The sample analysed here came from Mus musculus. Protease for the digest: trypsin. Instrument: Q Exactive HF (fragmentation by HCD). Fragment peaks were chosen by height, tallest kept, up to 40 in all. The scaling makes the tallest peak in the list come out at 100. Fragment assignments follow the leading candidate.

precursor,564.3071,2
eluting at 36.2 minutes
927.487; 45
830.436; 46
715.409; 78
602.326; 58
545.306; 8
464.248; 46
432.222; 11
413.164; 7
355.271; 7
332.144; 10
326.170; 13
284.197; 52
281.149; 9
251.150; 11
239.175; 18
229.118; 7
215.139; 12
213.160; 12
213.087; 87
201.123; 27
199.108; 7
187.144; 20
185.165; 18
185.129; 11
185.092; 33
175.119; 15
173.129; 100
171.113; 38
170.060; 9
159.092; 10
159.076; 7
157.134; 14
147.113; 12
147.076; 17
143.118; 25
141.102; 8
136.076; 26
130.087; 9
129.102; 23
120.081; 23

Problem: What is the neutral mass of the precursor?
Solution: The neutral mass is 1126.600 Da, from (m/z − 1.00728) × 2.

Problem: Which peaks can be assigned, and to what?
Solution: y3 +RQE = 432.22 | y4 +L = 545.31 | y5 +G = 602.33 | y6 +L = 715.41 | y7 +D = 830.44 | y8 +P = 927.49 | y8^2+ = 464.25 | b2 +SL = 201.12 | a2 = 173.13 | int(LG-28) = 143.12 | int(LG) = 171.11 | int(PD-28) = 185.09 | int(PD) = 213.09 | int(DL) = 229.12 | int(LGL) = 284.20 | int(LPD) = 326.17

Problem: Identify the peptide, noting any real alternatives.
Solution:
1) SLPDLGLRQE [near certain]